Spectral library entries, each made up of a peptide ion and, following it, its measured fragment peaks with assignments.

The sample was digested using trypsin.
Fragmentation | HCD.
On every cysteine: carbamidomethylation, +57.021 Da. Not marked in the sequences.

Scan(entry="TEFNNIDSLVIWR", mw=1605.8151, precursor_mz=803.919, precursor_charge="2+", data={159.077: 878, 159.092: (1128, "immonium W"), 175.119: (2395, "y1"), 185.093: 831, 200.140: 1959, 201.124: 815, 203.103: (3589, "a2"), 211.107: 1296, 214.083: 1298, 223.109: 3716, 228.135: 4934, 231.098: (5415, "b2"), 232.095: 956, 233.165: 850, 243.107: 745, 249.124: 3379, 261.160: 771, 262.119: 1449, 272.088: 934, 272.161: 2563, 276.066: 1216, 277.118: 2357, 327.168: 928, 342.178: (2211, "int(NNI)"), 361.200: (2112, "y2"), 376.159: (760, "int(FNN)"), 381.215: 1646, 419.244: 709, 474.285: (1797, "y3"), 548.292: 751, 561.229: 705, 573.353: (1349, "y4"), 589.228: (1135, "b5-NH3"), 682.339: 1709, 686.441: (780, "y5"), 695.352: 1886, 773.468: (3433, "y6"), 795.431: 2189, 796.425: 950, 823.307: 746, 858.418: 1996, 888.495: (10000, "y7"), 890.492: 754, 894.346: 1097, 908.511: 1054, 987.460: 1052, 1001.580: (3252, "y8"), 1023.544: 2712, 1037.510: 2062, 1038.505: 2332, 1074.489: 4714, 1115.616: (2482, "y9"), 1152.584: 2676, 1185.534: 717, 1202.557: 1810, 1212.634: (1044, "y10-NH3"), 1221.540: 880, 1222.538: 1432, 1229.671: (2764, "y10"), 1265.659: 1037, 1331.595: 1603, 1335.656: 753, 1376.735: (1611, "y11"), 1379.709: 2140})
Match probability: 0.99

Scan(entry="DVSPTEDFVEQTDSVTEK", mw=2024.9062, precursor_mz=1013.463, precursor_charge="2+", data={155.527: 1907, 181.099: (1930, "int(PT-H2O)"), 187.107: (3139, "a2"), 199.110: (2663, "int(PT)"), 215.103: (2462, "b2"), 310.141: 2690, 320.615: 2006, 341.354: 1834, 377.207: (4325, "y3"), 443.178: (4526, "int(PTED)"), 563.311: (2925, "y5"), 590.242: 2214, 779.377: (4139, "y7"), 862.903: (2739, "y15++"), 906.406: (2678, "y16++"), 907.439: (3473, "y8"), 955.979: 2327, 1018.452: (2154, "y9-H2O"), 1036.481: (10000, "y9"), 1135.549: (5981, "y10"), 1136.537: 2538, 1282.625: (3763, "y11"), 1379.651: (3665, "y12-H2O"), 1397.644: (5541, "y12"), 1526.670: (2940, "y13")})
Match probability: 0.99

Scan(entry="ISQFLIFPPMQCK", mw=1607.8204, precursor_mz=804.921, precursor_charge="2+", data={159.094: 627, 159.113: 1566, 173.129: (1600, "a2"), 175.119: 645, 184.459: 424, 187.108: 1097, 200.139: 573, 201.123: (1094, "b2"), 204.135: 1217, 210.027: 761, 216.098: (1188, "int(SQ)"), 217.137: 405, 227.175: (565, "int(LI)"), 229.101: (420, "int(PM)"), 229.490: 589, 230.078: 748, 230.112: 416, 233.166: (446, "int(FL-CO)"), 261.160: (1228, "int(FL)"), 261.761: 389, 276.133: (795, "int(QF)"), 276.168: 569, 300.192: 696, 307.144: (640, "y2"), 311.171: (1307, "b3-H2O"), 319.162: 1393, 361.117: 759, 362.139: 436, 363.166: (830, "int(SQF)"), 374.246: (574, "int(FLI)"), 383.230: 893, 401.246: 453, 454.211: (746, "y7++"), 459.236: 485, 476.247: (1688, "b4"), 482.300: 640, 543.345: 566, 544.302: 533, 561.336: (562, "a5"), 589.331: (607, "b5"), 632.261: 628, 663.297: (1183, "y5"), 675.382: 442, 698.385: 501, 706.361: 499, 742.337: 797, 743.329: (671, "y6-NH3"), 760.347: (10000, "y6"), 760.510: 784, 793.410: 501, 799.414: 528, 843.387: 564, 869.403: 777, 907.422: (3606, "y7"), 908.438: 1558, 998.471: 1528, 1020.497: (1179, "y8"), 1111.558: 718, 1134.557: 495, 1292.732: 776})
Match probability: 0.99

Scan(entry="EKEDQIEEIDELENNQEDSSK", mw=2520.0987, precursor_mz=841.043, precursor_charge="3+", data={187.144: 10000, 197.129: 1166, 215.139: (3723, "int(IE-CO)"), 229.119: (1249, "int(ID)"), 234.146: (3442, "y2"), 243.135: (1353, "int(IE)"), 244.094: (947, "int(DQ)"), 245.078: (2212, "int(ED)"), 321.176: (1903, "y3"), 333.214: 1312, 358.166: 1107, 362.205: 968, 372.178: (1084, "b6++"), 399.186: 806, 436.205: (1949, "y4"), 456.175: 963, 469.182: 801, 487.214: 811, 514.215: 1600, 547.238: (773, "y5-H2O"), 565.246: (2061, "y5"), 571.243: 1123, 580.221: 923, 615.275: (908, "b10++"), 615.791: 950, 670.306: 1737, 676.275: (1077, "y6-NH3"), 693.306: (1057, "y6"), 698.336: 1736, 699.330: 920, 725.352: (1218, "b6-H2O"), 743.364: (1108, "b6"), 791.366: 2085, 807.349: (1960, "y7"), 813.365: 4668, 822.377: 1069, 854.390: (917, "b7-H2O"), 872.399: (954, "b7"), 904.366: (1910, "y8-NH3"), 912.430: 5947, 921.391: (6899, "y8"), 983.424: (1353, "b8-H2O"), 1001.436: (2629, "b8"), 1002.453: 1074, 1011.491: 784, 1032.424: (1573, "y9-H2O"), 1033.421: (2900, "y9-NH3"), 1050.431: (5493, "y9"), 1061.405: 779, 1068.514: 2186, 1114.530: (1285, "b9"), 1163.521: (2123, "y10"), 1183.534: 1201, 1184.557: 929, 1229.558: (2188, "b10"), 1292.557: (1416, "y11"), 1340.581: (920, "b11-H2O"), 1358.596: (2194, "b11"), 1367.595: 1653, 1368.593: 1896, 1390.546: (1126, "y12-NH3"), 1396.583: 852, 1407.594: (1486, "y12"), 1465.574: 1366})
Match probability: 0.99

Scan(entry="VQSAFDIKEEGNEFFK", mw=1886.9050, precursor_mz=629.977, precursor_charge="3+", data={150.436: 1669, 150.450: 1918, 159.077: 4359, 159.092: 2805, 171.114: 8730, 183.149: 1904, 198.087: 2135, 199.073: 2215, 199.181: 1866, 200.139: (2284, "a2"), 201.123: 3971, 211.109: (6173, "b2-NH3"), 215.140: 5776, 216.098: 2830, 227.176: 2628, 228.135: (7797, "b2"), 258.111: 2586, 260.195: 2076, 261.155: 1849, 263.105: 3110, 272.177: 2470, 283.145: 2135, 286.139: 2570, 287.136: (2365, "int(QSA)"), 294.181: (3570, "y2"), 300.154: 2242, 315.166: (2605, "b3"), 329.184: 1773, 340.260: 2578, 373.759: 1763, 421.174: (5216, "int(SAFD)"), 423.237: 2968, 474.975: 1976, 532.208: 2261, 532.865: 1826, 564.275: (2613, "y9++"), 591.325: 2733, 612.302: (2001, "y10-NH3++"), 620.820: (4396, "y10++"), 644.369: 9462, 678.327: (2331, "y11++"), 710.345: 3376, 751.866: (2455, "y12++"), 752.354: 3745, 774.310: 2489, 787.396: 2250, 830.467: 2381, 830.901: (5641, "y14++"), 859.919: 2511, 870.402: (2969, "y7"), 886.421: (4887, "y15-NH3++"), 895.429: 3226, 963.438: 4734, 981.431: (3360, "y8-H2O"), 999.433: (8717, "y8"), 1000.450: 4143, 1015.533: 2534, 1034.496: 10000, 1127.538: (5128, "y9"), 1133.568: 5391, 1134.549: 2899, 1204.591: (2242, "b11"), 1240.622: (2589, "y10")})
Match probability: 0.99